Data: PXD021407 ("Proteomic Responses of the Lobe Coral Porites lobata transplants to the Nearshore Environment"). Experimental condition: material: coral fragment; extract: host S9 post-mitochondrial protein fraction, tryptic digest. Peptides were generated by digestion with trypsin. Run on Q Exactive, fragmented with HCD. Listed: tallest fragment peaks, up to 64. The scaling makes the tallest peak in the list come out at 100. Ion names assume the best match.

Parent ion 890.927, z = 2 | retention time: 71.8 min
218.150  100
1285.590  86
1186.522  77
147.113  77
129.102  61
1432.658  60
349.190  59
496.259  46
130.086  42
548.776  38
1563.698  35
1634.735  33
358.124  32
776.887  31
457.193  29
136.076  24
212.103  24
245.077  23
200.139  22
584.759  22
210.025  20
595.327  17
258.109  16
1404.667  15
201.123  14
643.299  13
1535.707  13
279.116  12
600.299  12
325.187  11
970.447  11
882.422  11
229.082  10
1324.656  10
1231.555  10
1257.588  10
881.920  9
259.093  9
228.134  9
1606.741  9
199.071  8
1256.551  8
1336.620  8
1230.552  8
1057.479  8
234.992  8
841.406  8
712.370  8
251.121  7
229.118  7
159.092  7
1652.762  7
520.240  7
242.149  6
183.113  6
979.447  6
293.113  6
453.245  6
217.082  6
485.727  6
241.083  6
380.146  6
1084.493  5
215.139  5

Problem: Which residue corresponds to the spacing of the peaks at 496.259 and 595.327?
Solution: The gap comes to 99.068. The residue that fits is valine (V), residue mass 99.068.

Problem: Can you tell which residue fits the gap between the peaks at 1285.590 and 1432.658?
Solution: A difference of 147.068 is observed; it matches phenylalanine (F), residue mass 147.068.

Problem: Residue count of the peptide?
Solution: 15 amino acid residues.

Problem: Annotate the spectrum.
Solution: y(1) +K at 147.113, y(2) +A at 218.150, y(3) +M at 349.190, y(4) +F at 496.259, y(5) +V at 595.327, y(9)²⁺ at 548.776, y(11) +LD at 1324.656, y(12)²⁺ +V at 712.370, y(13)²⁺ +E at 776.887, b(2) +[+42.0106]-AD at 229.082, b(3) +E at 358.124, b(4) +V at 457.193, b(7) +LDR at 841.406, b(8) +E at 970.447, b(8)²⁺ at 485.727, b(9) +S at 1057.479, b(10) +E at 1186.522, b(11) +V at 1285.590, b(11)²⁺ at 643.299, b(12) +F at 1432.658, b(13) +M at 1563.698, b(14) +A at 1634.735, y(1)-H2O at 129.102, y(1)-NH3 at 130.086, y(2)-H2O at 200.139, y(2)-NH3 at 201.123, b(9)-H2O²⁺ at 520.240, b(10)-H2O²⁺ at 584.759, a(11) at 1257.588, a(12) at 1404.667, a(13) at 1535.707, a(14) at 1606.741, p-H2O²⁺ at 881.920, int ES-H2O at 199.071, int ES at 217.082, int EV at 229.118, int DE at 245.077, int FM-CO at 251.121, int FM at 279.116, p-H2O²⁺ iso1 at 882.422

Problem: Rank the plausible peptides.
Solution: [+42.0106]-ADEVLDRESEVFMAK
Confidence in the match: 99%

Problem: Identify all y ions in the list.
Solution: y1, y2, y3, y4, y5, y9, y11, y12 and y13.

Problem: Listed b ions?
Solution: b2, b3, b4, b7, b8, b9, b10, b11, b12, b13 and b14.

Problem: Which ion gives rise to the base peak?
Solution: That's y(2) at m/z 218.150, in other words the last 2 residues (AK), charge 1+.

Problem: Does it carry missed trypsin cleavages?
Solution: 1 missed: after R7.